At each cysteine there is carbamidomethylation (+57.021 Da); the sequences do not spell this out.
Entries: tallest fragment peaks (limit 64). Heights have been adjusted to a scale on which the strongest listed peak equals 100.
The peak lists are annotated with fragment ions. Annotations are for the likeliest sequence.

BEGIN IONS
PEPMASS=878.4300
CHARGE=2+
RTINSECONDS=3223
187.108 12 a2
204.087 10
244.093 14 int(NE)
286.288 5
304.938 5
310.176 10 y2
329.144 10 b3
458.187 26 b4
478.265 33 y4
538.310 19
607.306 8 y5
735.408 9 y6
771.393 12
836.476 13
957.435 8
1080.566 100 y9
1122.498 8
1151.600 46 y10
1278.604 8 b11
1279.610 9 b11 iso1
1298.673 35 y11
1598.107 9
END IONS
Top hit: DVNEFAPTFKEPAYK, probability 0.99
Mods: none | Formula: C82H118N18O25 | Error: -3.5 ppm | Matched intensity: 78% | Bonds covered: 8 of 14 | Protein: Calsyntenin-2 (CLSTN2, Q9H4D0) | Residues: 152-166 | Taxon: Homo sapiens | Stretches of unproven order: D1-N3, P7-F9, P12-A13, Y14-K15

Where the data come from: The material is from Homo sapiens. Sample details: material: exosomes (extracellular vesicles) from AML blasts; clinical group: acute myeloid leukemia; method: LC-MS/MS, Q Exactive. The digestion used trypsin. Ion dissociation was performed by HCD.